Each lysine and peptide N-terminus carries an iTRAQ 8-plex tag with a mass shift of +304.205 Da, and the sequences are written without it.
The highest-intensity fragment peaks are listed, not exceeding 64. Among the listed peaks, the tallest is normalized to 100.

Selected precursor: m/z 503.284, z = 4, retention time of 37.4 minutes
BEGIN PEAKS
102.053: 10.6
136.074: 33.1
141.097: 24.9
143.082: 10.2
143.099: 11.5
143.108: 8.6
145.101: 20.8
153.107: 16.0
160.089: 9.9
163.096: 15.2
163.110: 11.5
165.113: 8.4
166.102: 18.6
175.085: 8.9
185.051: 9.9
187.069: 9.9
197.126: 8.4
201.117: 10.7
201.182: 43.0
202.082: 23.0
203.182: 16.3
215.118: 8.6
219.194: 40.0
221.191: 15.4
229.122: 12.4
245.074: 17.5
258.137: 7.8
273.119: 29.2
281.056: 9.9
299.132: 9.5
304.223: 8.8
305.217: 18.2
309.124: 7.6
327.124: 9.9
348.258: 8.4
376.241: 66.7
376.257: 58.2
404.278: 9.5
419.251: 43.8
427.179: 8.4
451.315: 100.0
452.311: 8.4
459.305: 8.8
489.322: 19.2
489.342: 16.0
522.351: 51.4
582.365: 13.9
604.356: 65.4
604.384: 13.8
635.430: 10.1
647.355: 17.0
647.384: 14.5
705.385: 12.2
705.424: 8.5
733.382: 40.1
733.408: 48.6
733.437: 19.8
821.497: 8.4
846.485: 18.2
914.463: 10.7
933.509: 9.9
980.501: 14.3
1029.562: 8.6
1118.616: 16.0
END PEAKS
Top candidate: AIDEISNAAADLAK
P(correct): 0.99
Elemental formula: C73[13C]14H148N22[15N]2O29 | Cleavages seen: 11 of 13 | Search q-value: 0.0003 | From protein: Potassium channel protein (TEU_11185, A0A097QWJ2) | Protein positions: 86-99 | Organism: Thermococcus eurythermalis | Order not fixed by the main ion series: N7-A8, A10-D11
Peak identities:
BEGIN PEAKS
102.053: 10.6 imm E
136.074: 33.1 ?
141.097: 24.9 ?
143.082: 10.2 ?
143.099: 11.5 ?
143.108: 8.6 ?
145.101: 20.8 ?
153.107: 16.0 ?
160.089: 9.9 ?
163.096: 15.2 ?
163.110: 11.5 ?
165.113: 8.4 ?
166.102: 18.6 ?
175.085: 8.9 ?
185.051: 9.9 ?
187.069: 9.9 ?
197.126: 8.4 ?
201.117: 10.7 ?
201.182: 43.0 ?
202.082: 23.0 ?
203.182: 16.3 ?
215.118: 8.6 ?
219.194: 40.0 ?
221.191: 15.4 ?
229.122: 12.4 ?
245.074: 17.5 ?
258.137: 7.8 ?
273.119: 29.2 int(SNA)
281.056: 9.9 ?
299.132: 9.5 ?
304.223: 8.8 ?
305.217: 18.2 ?
309.124: 7.6 ?
327.124: 9.9 ?
348.258: 8.4 a1
376.241: 66.7 ?
376.257: 58.2 b1
404.278: 9.5 ?
419.251: 43.8 ?
427.179: 8.4 ?
451.315: 100.0 y1
452.311: 8.4 ?
459.305: 8.8 ?
489.322: 19.2 ?
489.342: 16.0 b2
522.351: 51.4 y2
582.365: 13.9 ?
604.356: 65.4 b3
604.384: 13.8 ?
635.430: 10.1 y3
647.355: 17.0 ?
647.384: 14.5 ?
705.385: 12.2 ?
705.424: 8.5 ?
733.382: 40.1 ?
733.408: 48.6 b4
733.437: 19.8 y4-NH3
821.497: 8.4 y5
846.485: 18.2 b5
914.463: 10.7 ?
933.509: 9.9 b6
980.501: 14.3 ?
1029.562: 8.6 b7-H2O
1118.616: 16.0 b8
END PEAKS

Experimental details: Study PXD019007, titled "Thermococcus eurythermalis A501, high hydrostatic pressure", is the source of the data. The sample under study is from Thermococcus eurythermalis. Quantitative proteomics of the hyperthermophilic, piezophilic archaeon Thermococcus eurythermalis A501 under extreme stresses, here high hydrostatic pressure. Cells grown at 40 MPa (at 85°C and 95°C) were compared with the optimal condition (85°C, pH 7, 2.3% NaCl, 10 MPa), using quadruplicate cultures and 8-plex iTRAQ labelling. Sample conditions: strain: A501; material: cells; medium: Thermococcales rich medium; genome: CP008887-CP008888. Enzyme: trypsin. Analysis was carried out on TripleTOF 5600.